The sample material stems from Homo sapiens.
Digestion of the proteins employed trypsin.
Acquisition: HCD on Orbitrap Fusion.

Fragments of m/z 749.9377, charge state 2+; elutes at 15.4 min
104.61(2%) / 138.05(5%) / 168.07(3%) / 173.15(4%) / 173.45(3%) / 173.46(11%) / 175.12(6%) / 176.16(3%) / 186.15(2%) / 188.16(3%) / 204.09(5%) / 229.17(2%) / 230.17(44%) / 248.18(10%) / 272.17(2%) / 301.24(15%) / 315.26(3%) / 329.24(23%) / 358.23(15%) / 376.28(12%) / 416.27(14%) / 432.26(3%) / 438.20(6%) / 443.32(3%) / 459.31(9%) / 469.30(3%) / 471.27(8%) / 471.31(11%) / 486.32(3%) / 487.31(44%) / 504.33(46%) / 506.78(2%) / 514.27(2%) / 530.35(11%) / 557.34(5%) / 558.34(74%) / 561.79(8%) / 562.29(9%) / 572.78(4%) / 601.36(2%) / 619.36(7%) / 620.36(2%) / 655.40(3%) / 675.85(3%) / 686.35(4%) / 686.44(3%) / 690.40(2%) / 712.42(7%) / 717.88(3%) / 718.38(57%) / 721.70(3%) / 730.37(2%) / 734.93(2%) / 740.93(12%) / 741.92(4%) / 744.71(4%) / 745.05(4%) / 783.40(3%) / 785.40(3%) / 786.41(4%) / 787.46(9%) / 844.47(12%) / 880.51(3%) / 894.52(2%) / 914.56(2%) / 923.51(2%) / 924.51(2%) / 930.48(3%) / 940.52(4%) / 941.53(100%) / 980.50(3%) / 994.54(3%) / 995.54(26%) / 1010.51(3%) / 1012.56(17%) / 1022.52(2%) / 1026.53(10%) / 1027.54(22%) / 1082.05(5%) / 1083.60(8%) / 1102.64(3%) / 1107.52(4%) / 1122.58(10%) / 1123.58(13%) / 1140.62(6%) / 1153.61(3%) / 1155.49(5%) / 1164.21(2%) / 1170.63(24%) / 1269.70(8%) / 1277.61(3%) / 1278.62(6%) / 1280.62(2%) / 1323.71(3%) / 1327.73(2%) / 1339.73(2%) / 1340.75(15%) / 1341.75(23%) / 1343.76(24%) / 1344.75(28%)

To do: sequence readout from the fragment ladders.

The precursor appears at m/z 749.9377 with charge 2+; its neutral mass is 1497.861 Da.

y series, reading in from the C-terminus, initial value water plus a proton (19.018):
y1 376.28: +357.26 = K(+229.16)
y2 504.33: +128.05 = Q
y3 619.36: +115.03 = D
y4 690.40: +71.04 = A
y6 844.47: +154.07 = a gap consistent with G + P
y7 941.53: +97.06 = P
y8 1012.56: +71.03 = A
y9 1083.60: +71.04 = A
y10 1170.63: +87.03 = S
Mass difference, last y ion to MH+: 328.24 = V with the terminal +229.16

b ions in order from the N-terminus, measured from a proton (1.007):
b1 329.24: +328.23 = V with the terminal +229.16
b2 416.27: +87.03 = S
b3 487.31: +71.04 = A
b4 558.34: +71.03 = A
b5 655.40: +97.06 = P
b6 712.42: +57.02 = G
b8 880.51: +168.09 = a gap consistent with A + P
b9 995.54: +115.03 = D
Subtracting water and the last b ion from MH+: 485.32 = a gap consistent with K(+229.16) + Q

Between the cleavages of b 712.42 and y 690.40, by the precursor mass: 97.06 = P

This spectrum was matched to (tmt)-VSAAPGPADQK(tmt), which has a computed mass of 1497.856 Da.

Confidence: 0.99
Peaks accounted for:
m/z 376.28: y1
m/z 504.33: y2
m/z 619.36: y3
m/z 690.40: y4
m/z 844.47: y6
m/z 941.53: y7
m/z 471.27: y7++
m/z 1012.56: y8
m/z 506.78: y8++
m/z 1083.60: y9
m/z 1170.63: y10
m/z 329.24: b1
m/z 416.27: b2
m/z 487.31: b3
m/z 558.34: b4
m/z 655.40: b5
m/z 712.42: b6
m/z 880.51: b8
m/z 995.54: b9
m/z 486.32: y2-H2O
m/z 601.36: y3-H2O
m/z 923.51: y7-H2O
m/z 924.51: y7-NH3
m/z 1153.61: y10-NH3
m/z 469.30: b3-H2O
m/z 301.24: a1
m/z 459.31: a3
m/z 530.35: a4
m/z 740.93: parent-H2O++
m/z 438.20: internal PGPAD
m/z 230.17: cleaved tag